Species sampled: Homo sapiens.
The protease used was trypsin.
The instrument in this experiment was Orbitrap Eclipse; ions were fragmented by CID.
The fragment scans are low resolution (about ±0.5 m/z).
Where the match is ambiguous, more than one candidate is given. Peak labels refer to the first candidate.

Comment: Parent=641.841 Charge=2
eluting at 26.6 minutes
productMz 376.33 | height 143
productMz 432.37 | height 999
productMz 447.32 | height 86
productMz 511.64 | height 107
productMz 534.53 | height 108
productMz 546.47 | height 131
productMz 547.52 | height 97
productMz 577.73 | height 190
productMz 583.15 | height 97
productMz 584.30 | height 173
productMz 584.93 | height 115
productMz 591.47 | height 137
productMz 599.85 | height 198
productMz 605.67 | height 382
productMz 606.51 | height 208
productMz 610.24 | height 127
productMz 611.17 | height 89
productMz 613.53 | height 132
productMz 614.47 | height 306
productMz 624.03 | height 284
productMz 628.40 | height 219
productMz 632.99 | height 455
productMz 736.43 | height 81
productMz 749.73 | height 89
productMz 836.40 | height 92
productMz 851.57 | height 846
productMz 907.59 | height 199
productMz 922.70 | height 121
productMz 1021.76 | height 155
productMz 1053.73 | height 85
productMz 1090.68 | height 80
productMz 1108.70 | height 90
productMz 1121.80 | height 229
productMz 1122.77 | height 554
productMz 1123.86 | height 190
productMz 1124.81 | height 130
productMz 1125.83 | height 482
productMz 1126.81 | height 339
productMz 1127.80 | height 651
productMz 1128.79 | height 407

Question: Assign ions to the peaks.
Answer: 432.37 y4, 836.40 y8, 907.59 y9 +A, 376.33 b1 +(tmtpro)-A, 447.32 b2 +A, 534.53 b3 +S, 605.67 b4 +A, 736.43 b5 +M, 851.57 b6 +D, 922.70 b7 +A, 1021.76 b8 +V, 1108.70 b9 +S, 1090.68 b9-H2O, 632.99 precursor-H2O^2

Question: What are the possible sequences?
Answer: (tmtpro)-AASAMDAVSR [confident]

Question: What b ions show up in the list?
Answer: b1, b2, b3, b4, b5, b6, b7, b8 and b9.

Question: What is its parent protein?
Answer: Serine/threonine-protein phosphatase 6 regulatory subunit 2 (PPP6R2, O75170), residues 837 to 846.

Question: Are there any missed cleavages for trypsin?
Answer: None were missed.